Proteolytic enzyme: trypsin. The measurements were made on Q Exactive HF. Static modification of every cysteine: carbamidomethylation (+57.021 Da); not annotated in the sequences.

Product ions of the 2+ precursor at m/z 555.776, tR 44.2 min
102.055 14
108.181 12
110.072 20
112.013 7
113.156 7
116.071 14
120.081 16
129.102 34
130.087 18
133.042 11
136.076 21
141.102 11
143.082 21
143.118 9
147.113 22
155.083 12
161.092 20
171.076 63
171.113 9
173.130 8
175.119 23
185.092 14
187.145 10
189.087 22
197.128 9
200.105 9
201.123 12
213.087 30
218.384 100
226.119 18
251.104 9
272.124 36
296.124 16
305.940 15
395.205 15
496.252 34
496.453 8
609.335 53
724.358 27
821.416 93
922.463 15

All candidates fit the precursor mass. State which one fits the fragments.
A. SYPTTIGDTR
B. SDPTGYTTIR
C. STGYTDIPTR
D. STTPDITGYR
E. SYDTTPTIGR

D fits best. Matching the b and y ions to the spectrum gives 2 for A, 1 for B, 3 for C, 8 for D and 2 for E.

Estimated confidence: firm
Ion assignments:
* 136.076 = Y immonium
* 161.092 = a2
* 171.076 = b2-H2O
* 175.119 = y1
* 185.092 = internal PD-CO
* 189.087 = b2
* 213.087 = internal PD
* 272.124 = b3-H2O
* 395.205 = y3
* 496.252 = y4
* 609.335 = y5
* 724.358 = y6
* 821.416 = y7
* 922.463 = y8